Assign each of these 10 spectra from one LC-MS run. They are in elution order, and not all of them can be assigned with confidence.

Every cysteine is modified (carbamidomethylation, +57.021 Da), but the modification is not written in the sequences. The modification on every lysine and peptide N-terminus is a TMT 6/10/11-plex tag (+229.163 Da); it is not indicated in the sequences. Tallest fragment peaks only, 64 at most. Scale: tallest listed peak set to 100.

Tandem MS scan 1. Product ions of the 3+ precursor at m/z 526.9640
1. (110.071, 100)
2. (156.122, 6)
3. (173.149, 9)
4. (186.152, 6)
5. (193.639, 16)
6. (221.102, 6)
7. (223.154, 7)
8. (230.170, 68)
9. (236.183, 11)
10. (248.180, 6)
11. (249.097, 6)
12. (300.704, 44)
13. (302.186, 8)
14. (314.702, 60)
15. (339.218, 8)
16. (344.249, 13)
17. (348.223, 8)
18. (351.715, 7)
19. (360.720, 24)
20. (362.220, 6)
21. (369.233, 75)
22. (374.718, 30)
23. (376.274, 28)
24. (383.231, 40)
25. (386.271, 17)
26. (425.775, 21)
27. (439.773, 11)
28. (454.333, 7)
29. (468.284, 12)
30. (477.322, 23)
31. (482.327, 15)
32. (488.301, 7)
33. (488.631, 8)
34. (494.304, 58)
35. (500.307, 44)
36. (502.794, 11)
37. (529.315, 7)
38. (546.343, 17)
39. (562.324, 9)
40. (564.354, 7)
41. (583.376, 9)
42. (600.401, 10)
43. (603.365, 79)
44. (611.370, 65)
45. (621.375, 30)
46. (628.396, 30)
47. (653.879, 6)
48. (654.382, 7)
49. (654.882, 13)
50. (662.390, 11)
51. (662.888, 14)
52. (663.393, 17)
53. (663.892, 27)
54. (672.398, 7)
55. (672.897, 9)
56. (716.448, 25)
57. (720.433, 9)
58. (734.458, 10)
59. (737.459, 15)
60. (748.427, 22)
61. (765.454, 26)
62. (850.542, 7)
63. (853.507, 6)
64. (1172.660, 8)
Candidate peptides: {"RIEHLGS[+79.9663]TK": "very strong"}
Backbone bonds with an ion: 7 of 8
Observed mass: 1577.870 Da
Explained peaks:
H immonium: 110.071
b(1)^2: 193.639
tag ion: 230.170
y(4)-H3PO4^2: 302.186
b(3)^2: 314.702
b(4)-NH3^2: 374.718
y(1): 376.274
b(4)^2: 383.231
b(1): 386.271
b(5)^2: 439.773
b(6)^2: 468.284
y(2): 477.322
b(2)-NH3: 482.327
prec-H3PO4^3: 494.304
b(7)-H3PO4^2: 502.794
y(3)-H3PO4: 546.343
a(3): 600.401
y(4)-H3PO4: 603.365
b(3)-NH3: 611.370
b(3): 628.396
y(5)-H3PO4: 716.448
a(4): 737.459
b(4)-NH3: 748.427
b(4): 765.454
y(6)-H3PO4: 853.507

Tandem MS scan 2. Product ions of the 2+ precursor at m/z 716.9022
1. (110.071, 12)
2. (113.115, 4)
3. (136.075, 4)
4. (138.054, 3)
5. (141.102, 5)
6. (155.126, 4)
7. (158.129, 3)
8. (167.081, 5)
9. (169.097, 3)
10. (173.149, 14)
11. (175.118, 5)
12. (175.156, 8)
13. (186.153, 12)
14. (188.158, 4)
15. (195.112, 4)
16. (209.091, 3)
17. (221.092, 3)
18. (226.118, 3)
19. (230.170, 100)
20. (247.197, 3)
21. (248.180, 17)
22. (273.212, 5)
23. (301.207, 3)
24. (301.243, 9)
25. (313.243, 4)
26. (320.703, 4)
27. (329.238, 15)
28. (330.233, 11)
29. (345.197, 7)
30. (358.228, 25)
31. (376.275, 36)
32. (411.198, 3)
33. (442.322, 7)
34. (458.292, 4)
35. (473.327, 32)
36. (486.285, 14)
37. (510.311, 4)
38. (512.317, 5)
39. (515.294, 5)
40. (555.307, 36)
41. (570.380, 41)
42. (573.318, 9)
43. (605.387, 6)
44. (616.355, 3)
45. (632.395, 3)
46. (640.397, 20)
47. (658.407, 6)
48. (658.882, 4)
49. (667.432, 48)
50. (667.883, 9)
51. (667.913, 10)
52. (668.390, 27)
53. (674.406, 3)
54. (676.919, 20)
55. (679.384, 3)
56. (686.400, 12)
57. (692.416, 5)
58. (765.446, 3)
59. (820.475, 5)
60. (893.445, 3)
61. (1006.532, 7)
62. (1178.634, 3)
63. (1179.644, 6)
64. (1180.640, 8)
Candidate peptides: {"QQS[+79.9663]LPPPK": "very strong"}
Backbone bonds with an ion: 6 of 7
Observed mass: 1431.790 Da
Explained peaks:
int(PP): 195.112
tag ion: 230.170
a(1): 330.233
b(1): 358.228
y(1): 376.275
a(2): 458.292
y(2): 473.327
b(2): 486.285
b(3)-H3PO4: 555.307
y(3): 570.380
y(4): 667.432
prec-H3PO4^2: 667.913
b(4)-H3PO4: 668.390
b(5)-H3PO4: 765.446

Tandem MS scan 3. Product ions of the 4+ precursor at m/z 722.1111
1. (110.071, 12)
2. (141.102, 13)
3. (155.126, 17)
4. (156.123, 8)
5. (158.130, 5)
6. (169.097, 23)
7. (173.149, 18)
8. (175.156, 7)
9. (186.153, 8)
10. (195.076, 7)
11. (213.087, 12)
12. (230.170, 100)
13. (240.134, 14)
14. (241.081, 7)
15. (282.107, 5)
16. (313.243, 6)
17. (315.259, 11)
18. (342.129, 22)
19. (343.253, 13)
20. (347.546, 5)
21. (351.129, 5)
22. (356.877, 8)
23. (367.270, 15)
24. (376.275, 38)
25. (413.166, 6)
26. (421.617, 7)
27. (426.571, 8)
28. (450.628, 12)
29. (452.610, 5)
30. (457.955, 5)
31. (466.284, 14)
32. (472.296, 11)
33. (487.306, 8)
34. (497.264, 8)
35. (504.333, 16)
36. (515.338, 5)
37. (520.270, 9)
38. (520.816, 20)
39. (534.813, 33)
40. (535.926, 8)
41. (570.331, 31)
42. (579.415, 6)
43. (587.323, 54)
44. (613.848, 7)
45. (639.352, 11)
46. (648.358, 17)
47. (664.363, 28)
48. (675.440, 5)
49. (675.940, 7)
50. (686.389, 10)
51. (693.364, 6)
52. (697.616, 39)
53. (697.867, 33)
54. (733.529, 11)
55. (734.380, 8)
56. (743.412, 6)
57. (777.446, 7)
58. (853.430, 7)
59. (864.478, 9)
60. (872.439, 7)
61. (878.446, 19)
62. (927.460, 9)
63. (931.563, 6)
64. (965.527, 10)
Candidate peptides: {"KSEAGHASS[+79.9663]PDSEVTSLCQK": "strong"}
Backbone bonds with an ion: 11 of 19
Observed mass: 2884.415 Da
Explained peaks:
H immonium: 110.071
tag ion: 230.170
b(6)^3: 356.877
y(1): 376.275
b(5)^2: 466.284
y(2)-NH3: 487.306
y(2): 504.333
b(6)^2: 534.813
b(11)^3: 535.926
b(7)^2: 570.331
b(8)^2: 613.848
b(9)-H3PO4^2: 648.358
y(3): 664.363
prec-H3PO4^4: 697.616
prec-H3PO4^4 M+1: 697.867
y(4): 777.446
y(5): 864.478
b(5): 931.563
y(6): 965.527

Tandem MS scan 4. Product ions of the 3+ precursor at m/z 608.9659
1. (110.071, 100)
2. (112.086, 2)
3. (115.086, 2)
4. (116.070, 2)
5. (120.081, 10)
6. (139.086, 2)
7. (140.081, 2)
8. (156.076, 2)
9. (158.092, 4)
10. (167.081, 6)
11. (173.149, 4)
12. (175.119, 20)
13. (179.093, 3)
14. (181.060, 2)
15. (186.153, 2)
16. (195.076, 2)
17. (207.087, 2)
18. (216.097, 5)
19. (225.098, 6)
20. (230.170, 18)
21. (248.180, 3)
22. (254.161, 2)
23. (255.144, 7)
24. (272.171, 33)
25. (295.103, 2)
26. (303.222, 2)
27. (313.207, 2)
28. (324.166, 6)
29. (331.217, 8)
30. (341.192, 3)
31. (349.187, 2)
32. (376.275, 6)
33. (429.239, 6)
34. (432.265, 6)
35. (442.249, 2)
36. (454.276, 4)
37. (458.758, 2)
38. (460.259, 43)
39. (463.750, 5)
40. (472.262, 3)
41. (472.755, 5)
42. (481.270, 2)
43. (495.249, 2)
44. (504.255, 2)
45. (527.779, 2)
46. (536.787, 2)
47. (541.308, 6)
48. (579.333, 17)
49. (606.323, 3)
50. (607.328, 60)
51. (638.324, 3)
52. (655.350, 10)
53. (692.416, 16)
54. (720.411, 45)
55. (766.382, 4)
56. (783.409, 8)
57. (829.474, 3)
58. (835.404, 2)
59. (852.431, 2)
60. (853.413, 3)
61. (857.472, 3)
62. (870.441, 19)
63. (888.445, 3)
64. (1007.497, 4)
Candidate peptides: {"TEFLHSQNSLS[+79.9663]PR": "very strong"}
Backbone bonds with an ion: 9 of 12
Observed mass: 1823.876 Da
Explained peaks:
H immonium: 110.071
R-NH3 immonium: 112.086
F immonium: 120.081
y(1)-NH3: 158.092
y(1): 175.119
int(HS-H2O): 207.087
int(SQ): 216.097
int(HS): 225.098
tag ion: 230.170
y(2)-H2O: 254.161
y(2)-NH3: 255.144
y(2): 272.171
a(1): 303.222
b(1): 331.217
y(3)-H3PO4: 341.192
b(5)^2: 429.239
a(2): 432.265
b(2)-H2O: 442.249
y(4)-H3PO4: 454.276
b(2): 460.259
b(6)-H2O^2: 463.750
b(6)^2: 472.755
y(9)-H3PO4^2: 504.255
b(7)-H2O^2: 527.779
b(7)^2: 536.787
y(5)-H3PO4: 541.308
a(3): 579.333
b(3): 607.328
y(6)-H3PO4: 655.350
a(4): 692.416
b(4): 720.411
y(7)-H3PO4: 783.409
a(5): 829.474
b(5): 857.472
y(8)-H3PO4: 870.441
y(9)-H3PO4: 1007.497

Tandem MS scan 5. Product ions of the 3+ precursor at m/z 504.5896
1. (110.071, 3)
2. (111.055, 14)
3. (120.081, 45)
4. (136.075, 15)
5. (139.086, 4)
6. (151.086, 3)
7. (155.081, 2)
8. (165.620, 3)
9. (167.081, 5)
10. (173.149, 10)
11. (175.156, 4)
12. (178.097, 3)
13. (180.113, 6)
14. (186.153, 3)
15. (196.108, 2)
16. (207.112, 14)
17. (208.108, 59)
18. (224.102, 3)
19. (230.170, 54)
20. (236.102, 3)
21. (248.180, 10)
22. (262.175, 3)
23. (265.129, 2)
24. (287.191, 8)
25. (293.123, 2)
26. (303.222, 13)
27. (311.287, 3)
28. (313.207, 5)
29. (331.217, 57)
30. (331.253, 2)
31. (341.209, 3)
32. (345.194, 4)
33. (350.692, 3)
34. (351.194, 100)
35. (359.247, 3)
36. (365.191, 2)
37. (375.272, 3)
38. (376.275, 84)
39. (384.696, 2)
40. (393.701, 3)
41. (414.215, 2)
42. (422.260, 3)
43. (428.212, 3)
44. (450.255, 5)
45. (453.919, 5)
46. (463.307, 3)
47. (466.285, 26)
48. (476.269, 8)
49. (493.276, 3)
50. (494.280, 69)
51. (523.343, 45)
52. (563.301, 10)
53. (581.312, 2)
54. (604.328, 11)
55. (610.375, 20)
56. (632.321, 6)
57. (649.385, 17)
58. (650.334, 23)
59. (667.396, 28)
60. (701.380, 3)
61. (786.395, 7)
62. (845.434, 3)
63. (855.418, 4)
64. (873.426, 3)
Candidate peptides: {"TYSS[+79.9663]PGSFK": "very strong"}
Backbone bonds with an ion: 7 of 8
Observed mass: 1510.747 Da
Explained peaks:
F immonium: 120.081
Y immonium: 136.075
int(PG): 155.081
tag ion: 230.170
y(2)^2: 262.175
a(1): 303.222
b(1): 331.217
y(1)-NH3: 359.247
y(1): 376.275
a(2): 466.285
b(2)-H2O: 476.269
b(2): 494.280
y(2): 523.343
b(3)-H2O: 563.301
b(3): 581.312
y(3): 610.375
y(4)-H2O: 649.385
b(4)-H3PO4: 650.334
y(4): 667.396

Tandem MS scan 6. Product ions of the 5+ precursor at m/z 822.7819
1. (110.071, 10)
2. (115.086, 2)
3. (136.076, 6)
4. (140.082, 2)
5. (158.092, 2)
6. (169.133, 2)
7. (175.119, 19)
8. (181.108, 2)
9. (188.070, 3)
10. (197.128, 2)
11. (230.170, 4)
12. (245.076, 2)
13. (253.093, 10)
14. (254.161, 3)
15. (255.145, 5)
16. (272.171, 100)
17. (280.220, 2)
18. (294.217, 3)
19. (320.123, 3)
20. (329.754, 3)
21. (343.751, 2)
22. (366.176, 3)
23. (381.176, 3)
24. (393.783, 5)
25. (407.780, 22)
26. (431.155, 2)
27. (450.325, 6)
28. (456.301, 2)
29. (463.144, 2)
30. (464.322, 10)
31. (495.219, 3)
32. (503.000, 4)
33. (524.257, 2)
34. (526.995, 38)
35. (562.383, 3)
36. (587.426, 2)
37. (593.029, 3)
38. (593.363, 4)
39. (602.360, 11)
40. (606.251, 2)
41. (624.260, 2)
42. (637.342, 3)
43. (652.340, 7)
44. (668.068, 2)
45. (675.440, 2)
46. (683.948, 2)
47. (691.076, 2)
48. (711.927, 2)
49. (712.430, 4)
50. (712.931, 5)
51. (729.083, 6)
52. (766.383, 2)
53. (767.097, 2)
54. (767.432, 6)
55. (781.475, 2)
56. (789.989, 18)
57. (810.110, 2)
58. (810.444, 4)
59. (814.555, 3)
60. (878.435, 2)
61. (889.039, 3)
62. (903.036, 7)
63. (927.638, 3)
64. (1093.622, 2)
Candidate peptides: {"KVQIPVSRPDPEPVS[+79.9663]DNEEDSY[+79.9663]DEEIHDPR": "very weak", "KVQIPVSRPDPEPVS[+79.9663]DNEEDS[+79.9663]YDEEIHDPR": "very weak", "KVQIPVSRPDPEPVSDNEEDS[+79.9663]Y[+79.9663]DEEIHDPR": "very weak"}
The peaks do not settle the modification site.
Observed mass: 4108.873 Da
Explained peaks under the best match:
H immonium: 110.071
Y immonium: 136.076
y(1)-NH3: 158.092
int(PV-CO): 169.133
y(1): 175.119
int(PV): 197.128
tag ion: 230.170
int(ED): 245.076
int(HD): 253.093
y(2)-H2O: 254.161
y(2)-NH3: 255.145
y(2): 272.171
b(1)^2: 294.217
b(2)^2: 343.751
int(IHD): 366.176
b(3)^2: 407.780
b(8)^3: 456.301
b(4)^2: 464.322
int(EIHD): 495.219
y(4): 524.257
b(10)^3: 526.995
b(6)^2: 562.383
b(1): 587.426
b(12)^3: 602.360
y(5): 637.342
int(PVSRPD): 652.340
b(8)-NH3^2: 675.440
b(8)^2: 683.948
y(6): 766.383
b(10)-NH3^2: 781.475
b(10)^2: 789.989
b(3): 814.555
b(12)^2: 903.036
b(4): 927.638

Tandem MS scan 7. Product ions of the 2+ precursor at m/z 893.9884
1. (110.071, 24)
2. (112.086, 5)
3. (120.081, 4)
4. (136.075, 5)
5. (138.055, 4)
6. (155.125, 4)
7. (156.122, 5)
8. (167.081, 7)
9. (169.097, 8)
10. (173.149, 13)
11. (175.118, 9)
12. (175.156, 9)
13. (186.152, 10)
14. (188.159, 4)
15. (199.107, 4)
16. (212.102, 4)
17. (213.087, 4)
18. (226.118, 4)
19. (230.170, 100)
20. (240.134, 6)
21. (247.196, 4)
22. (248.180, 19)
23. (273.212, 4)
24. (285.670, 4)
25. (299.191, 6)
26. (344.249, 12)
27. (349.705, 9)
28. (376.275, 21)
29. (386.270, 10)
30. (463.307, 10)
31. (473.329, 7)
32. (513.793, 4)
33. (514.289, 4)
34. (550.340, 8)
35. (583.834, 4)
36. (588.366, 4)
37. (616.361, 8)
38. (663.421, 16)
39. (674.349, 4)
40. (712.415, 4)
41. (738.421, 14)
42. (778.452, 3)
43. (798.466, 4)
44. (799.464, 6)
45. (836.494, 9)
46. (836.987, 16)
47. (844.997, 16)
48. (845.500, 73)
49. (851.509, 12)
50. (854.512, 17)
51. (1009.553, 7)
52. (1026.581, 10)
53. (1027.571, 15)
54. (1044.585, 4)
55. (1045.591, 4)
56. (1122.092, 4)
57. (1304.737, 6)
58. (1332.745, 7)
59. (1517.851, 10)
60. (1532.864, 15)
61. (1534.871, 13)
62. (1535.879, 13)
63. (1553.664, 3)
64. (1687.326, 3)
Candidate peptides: {"RTELS[+79.9663]IDISSK": "very strong"}
Backbone bonds with an ion: 7 of 10
Observed mass: 1785.962 Da
Explained peaks:
R-NH3 immonium: 112.086
tag ion: 230.170
y(1): 376.275
b(1): 386.270
y(2): 463.307
b(7)-H3PO4^2: 513.793
y(3): 550.340
a(3): 588.366
b(3): 616.361
y(4): 663.421
b(4)-NH3: 712.415
y(5): 778.452
b(5)-H3PO4: 798.466
prec-H3PO4^2: 844.997
b(7)-H3PO4: 1026.581

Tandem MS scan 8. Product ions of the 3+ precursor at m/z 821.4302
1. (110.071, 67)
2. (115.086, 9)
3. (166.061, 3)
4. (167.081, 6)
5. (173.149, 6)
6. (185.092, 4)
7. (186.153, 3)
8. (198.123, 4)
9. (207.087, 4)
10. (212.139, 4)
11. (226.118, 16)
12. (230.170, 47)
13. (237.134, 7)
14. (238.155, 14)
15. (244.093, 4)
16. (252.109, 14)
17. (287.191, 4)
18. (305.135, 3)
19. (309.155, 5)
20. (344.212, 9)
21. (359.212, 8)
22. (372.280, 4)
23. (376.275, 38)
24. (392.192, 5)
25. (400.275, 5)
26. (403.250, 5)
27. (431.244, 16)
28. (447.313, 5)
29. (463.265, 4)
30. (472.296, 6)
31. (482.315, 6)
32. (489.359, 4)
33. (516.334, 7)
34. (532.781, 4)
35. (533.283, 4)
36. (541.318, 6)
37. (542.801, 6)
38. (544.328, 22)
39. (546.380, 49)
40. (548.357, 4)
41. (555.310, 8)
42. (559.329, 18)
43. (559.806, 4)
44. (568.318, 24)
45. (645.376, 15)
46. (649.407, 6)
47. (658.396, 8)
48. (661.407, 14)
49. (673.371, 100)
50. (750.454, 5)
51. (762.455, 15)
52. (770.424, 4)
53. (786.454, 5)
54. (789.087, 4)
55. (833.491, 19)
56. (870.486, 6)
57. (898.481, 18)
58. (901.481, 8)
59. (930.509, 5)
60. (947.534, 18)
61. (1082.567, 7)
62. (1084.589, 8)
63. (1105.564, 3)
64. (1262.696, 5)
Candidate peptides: {"NSLEPQTT[+79.9663]VVHNATDGIK": "weak", "NSLEPQT[+79.9663]TVVHNATDGIK": "weak"}
The peaks do not settle the modification site.
Observed mass: 2461.269 Da
Explained peaks under the best match:
H immonium: 110.071
int(PQ-CO): 198.123
int(PQ): 226.118
tag ion: 230.170
int(VH): 237.134
int(HN): 252.109
b(1): 344.212
y(1): 376.275
a(2): 403.250
b(2): 431.244
y(2): 489.359
a(3): 516.334
y(8)^2: 542.801
b(3): 544.328
y(3): 546.380
a(4): 645.376
y(4): 661.407
b(4): 673.371
y(5): 762.455
b(5): 770.424
y(6): 833.491
a(6): 870.486
b(6): 898.481
y(7)-NH3: 930.509
y(7): 947.534
b(8)-H3PO4: 1082.567
y(8): 1084.589

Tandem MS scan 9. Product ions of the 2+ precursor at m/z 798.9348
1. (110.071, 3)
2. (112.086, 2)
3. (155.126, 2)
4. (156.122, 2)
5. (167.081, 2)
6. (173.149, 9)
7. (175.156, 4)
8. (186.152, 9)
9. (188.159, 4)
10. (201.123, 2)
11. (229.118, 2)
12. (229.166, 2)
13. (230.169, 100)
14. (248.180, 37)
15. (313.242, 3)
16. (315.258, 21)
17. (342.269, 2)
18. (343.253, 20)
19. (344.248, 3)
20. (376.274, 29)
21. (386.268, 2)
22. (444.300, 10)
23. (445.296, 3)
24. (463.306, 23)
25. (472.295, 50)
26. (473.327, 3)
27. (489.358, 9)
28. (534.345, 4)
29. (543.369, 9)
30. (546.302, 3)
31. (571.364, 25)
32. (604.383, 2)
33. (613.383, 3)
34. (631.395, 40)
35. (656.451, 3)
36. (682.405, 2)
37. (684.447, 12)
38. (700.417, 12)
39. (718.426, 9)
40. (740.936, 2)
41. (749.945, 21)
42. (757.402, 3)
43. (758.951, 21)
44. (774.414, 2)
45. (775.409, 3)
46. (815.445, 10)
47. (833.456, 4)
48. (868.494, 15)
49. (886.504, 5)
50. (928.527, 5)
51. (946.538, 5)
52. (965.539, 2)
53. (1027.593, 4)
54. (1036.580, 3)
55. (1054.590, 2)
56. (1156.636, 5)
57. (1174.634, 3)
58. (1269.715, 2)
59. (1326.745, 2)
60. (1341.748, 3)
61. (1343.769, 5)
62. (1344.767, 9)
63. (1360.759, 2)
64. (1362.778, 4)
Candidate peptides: {"IEVLDS[+79.9663]PASK": "very strong"}
Backbone bonds with an ion: 8 of 9
Observed mass: 1595.855 Da
Explained peaks:
int(EV-CO): 201.123
int(EV): 229.118
tag ion: 230.169
a(1): 315.258
b(1): 343.253
y(1): 376.274
a(2): 444.300
y(2)-H2O: 445.296
y(2): 463.306
b(2): 472.295
y(3): 534.345
a(3): 543.369
b(3): 571.364
y(4)-H2O: 613.383
y(4): 631.395
a(4): 656.451
b(4): 684.447
y(5)-H3PO4: 700.417
prec-H3PO4^2: 749.945
y(6)-H3PO4: 815.445
b(6)-H3PO4: 868.494
y(7)-H3PO4: 928.527
b(7)-H3PO4: 965.539
y(8)-H3PO4: 1027.593
b(8)-H3PO4: 1036.580
y(9)-H3PO4: 1156.636

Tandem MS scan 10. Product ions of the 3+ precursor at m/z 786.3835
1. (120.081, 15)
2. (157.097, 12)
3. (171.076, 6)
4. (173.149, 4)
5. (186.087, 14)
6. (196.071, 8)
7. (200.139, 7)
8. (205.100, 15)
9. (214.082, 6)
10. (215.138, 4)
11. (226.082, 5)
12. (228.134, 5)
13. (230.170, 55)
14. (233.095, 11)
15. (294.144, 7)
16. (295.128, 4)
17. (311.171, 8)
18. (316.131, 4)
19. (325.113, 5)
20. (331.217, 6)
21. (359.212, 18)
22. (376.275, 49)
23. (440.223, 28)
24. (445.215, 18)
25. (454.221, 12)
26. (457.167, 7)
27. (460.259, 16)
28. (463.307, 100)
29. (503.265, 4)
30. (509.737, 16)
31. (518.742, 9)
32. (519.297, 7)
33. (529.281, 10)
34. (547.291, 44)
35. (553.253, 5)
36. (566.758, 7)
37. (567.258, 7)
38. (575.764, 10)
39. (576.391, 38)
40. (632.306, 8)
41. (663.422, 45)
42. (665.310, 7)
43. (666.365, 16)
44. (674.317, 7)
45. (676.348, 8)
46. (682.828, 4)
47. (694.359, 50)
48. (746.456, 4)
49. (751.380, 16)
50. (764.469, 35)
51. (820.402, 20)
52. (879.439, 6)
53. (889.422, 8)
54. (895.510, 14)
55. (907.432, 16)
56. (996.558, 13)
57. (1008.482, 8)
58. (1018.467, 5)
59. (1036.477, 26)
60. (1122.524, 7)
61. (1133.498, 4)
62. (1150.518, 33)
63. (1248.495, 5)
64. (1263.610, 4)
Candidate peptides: {"ETSFGS[+79.9663]SENITMTSLSK": "moderate", "ETSFGSS[+79.9663]ENITMTSLSK": "very weak"}
The peaks do not settle the modification site.
Observed mass: 2356.129 Da
Explained peaks under the best match:
F immonium: 120.081
int(NI-CO): 200.139
int(TM-CO): 205.100
int(IT): 215.138
int(NI): 228.134
tag ion: 230.170
int(TM): 233.095
a(1): 331.217
b(1): 359.212
y(1): 376.275
b(2): 460.259
y(2): 463.307
a(3): 519.297
b(3)-H2O: 529.281
b(3): 547.291
y(3): 576.391
y(4): 663.422
a(4): 666.365
b(4)-H2O: 676.348
b(4): 694.359
y(5)-H2O: 746.456
b(5): 751.380
y(5): 764.469
b(6)-H3PO4: 820.402
y(6): 895.510
b(7)-H3PO4: 907.432
y(7): 996.558
b(8)-H3PO4: 1036.477
b(9)-H3PO4: 1150.518
b(9): 1248.495
b(10)-H3PO4: 1263.610

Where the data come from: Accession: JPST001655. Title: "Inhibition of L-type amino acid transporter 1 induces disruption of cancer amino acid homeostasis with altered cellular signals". Derived from Homo sapiens. Proteins were subjected to digestion with trypsin. Measured on Q Exactive.